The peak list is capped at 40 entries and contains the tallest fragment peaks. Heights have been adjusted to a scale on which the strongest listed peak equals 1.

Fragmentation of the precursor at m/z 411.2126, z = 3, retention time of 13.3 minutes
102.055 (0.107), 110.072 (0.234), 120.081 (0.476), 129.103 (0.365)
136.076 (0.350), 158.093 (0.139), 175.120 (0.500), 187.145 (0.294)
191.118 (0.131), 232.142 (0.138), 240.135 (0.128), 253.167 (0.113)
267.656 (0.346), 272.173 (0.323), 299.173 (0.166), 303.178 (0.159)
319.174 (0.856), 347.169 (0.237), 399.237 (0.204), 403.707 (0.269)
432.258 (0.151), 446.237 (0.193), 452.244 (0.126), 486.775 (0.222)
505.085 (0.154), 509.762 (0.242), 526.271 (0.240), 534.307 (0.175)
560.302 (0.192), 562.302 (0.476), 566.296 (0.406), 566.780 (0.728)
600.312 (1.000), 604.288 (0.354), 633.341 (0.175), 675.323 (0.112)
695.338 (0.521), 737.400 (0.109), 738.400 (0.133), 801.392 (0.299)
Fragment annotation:
- y1, 175.120
- y3, 347.169
- y4, 446.237
- y8++, 452.244
- y9++, 509.762
- y10++, 566.780
- y1-NH3, 158.093
- imm. F, 120.081
Putative peptide: VNDRGPFVGDR
Match confidence: confident
PTMs: none
Molecular formula: C52H82N18O17
Theoretical neutral mass: 1230.6105 Da
Mass error: +4.4 ppm
Bonds covered: 6 of 10
Taxon: Nitratidesulfovibrio vulgaris
Observed mass: 1230.616 Da
Residues whose order the peaks leave open: R4-F7, G9-D10

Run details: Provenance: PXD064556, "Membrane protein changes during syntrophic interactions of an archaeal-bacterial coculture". Species in the dataset: Nitratidesulfovibrio vulgaris str. Hildenborough and Methanococcus maripaludis S2. Recorded for this sample: material: whole cells; medium: CCMA medium, anaerobic, 37 °C; time: stationary phase. Proteins were proteolysed with trypsin. Acquisition details: instrument Orbitrap Exploris 480, fragmentation HCD.